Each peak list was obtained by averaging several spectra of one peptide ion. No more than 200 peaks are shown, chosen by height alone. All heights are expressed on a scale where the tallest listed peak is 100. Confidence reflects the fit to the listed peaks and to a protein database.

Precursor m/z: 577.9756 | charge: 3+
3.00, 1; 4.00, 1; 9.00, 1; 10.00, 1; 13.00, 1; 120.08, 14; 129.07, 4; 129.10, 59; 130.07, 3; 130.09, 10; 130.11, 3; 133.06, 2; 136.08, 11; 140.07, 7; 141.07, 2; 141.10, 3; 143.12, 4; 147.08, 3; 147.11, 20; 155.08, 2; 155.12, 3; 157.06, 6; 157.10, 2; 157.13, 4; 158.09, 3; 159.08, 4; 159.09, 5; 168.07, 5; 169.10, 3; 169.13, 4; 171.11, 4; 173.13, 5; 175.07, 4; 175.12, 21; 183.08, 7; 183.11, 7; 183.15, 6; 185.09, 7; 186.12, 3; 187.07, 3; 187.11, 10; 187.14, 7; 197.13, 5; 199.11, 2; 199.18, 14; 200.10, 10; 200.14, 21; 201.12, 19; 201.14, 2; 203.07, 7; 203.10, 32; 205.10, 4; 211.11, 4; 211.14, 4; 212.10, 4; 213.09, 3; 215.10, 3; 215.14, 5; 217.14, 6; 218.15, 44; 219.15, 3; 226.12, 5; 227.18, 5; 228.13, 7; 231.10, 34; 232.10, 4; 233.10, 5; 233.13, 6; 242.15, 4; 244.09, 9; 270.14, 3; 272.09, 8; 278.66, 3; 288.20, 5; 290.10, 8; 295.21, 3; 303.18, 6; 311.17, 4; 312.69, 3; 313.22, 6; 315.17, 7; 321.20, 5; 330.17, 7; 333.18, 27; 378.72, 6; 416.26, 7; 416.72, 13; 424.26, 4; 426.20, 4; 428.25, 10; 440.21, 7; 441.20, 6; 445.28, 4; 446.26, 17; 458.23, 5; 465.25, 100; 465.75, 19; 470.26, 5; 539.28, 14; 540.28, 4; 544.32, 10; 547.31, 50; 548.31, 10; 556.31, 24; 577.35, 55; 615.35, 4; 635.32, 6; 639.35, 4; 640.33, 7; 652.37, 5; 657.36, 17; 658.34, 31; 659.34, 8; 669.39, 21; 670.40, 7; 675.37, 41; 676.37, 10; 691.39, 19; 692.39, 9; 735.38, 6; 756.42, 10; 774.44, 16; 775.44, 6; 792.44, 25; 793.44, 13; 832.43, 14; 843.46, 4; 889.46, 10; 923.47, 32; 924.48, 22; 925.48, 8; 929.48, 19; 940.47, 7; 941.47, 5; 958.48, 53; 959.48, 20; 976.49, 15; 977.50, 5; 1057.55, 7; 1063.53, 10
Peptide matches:
* AKIDQLSSDVQTLN(+0.98)AK: 0.99
Monoisotopic mass: 1730.9050 Da | Share of listed intensity explained: 53% | Residues the ladder does not order: A1-K2
Assignments: {"147.11": "y1", "218.15": "y2", "333.18": "y3", "446.26": "y4", "547.31": "y5", "675.37": "y6", "774.44": "y7", "889.46": "y8", "976.49": "y9", "1063.53": "y10", "200.14": "b2", "313.22": "b3", "428.25": "b4", "556.31": "b5", "278.66": "b5++", "669.39": "b6", "756.42": "b7", "378.72": "b7++", "843.46": "b8", "958.48": "b9", "1057.55": "b10", "129.10": "y1-H2O", "130.09": "y1-NH3", "201.12": "y2-NH3", "315.17": "y3-H2O", "657.36": "y6-H2O", "658.34": "y6-NH3", "183.11": "b2-NH3", "295.21": "b3-H2O", "539.28": "b5-NH3", "270.14": "b5-NH3++", "652.37": "b6-NH3", "940.47": "b9-H2O", "635.32": "b12-NH3++", "147.08": "SS-CO internal", "157.06": "SS-H2O internal", "159.08": "N(+0.98)A-CO internal", "175.07": "SS internal", "187.07": "N(+0.98)A internal", "187.11": "DV-CO internal", "187.14": "TL-CO internal", "197.13": "TL-H2O internal", "203.07": "SD internal", "215.10": "DV internal", "215.14": "TL internal", "228.13": "VQ internal", "242.15": "QL internal", "244.09": "DQ internal", "272.09": "SSD-H2O internal", "290.10": "SSD internal", "330.17": "TLN(+0.98) internal", "458.23": "QTLN(+0.98) internal", "470.26": "IDQL internal", "130.11": "y1-H2O iso1", "201.14": "b2 iso1", "219.15": "y2 iso1", "540.28": "b5-NH3 iso1", "548.31": "y5 iso1", "659.34": "y6-NH3 iso1", "670.40": "b6 iso1", "676.37": "y6 iso1", "775.44": "y7 iso1", "941.47": "b9-H2O iso1", "959.48": "b9 iso1", "977.50": "y9 iso1"}

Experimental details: Sample source (organism): Escherichia coli. Fragmented using HCD.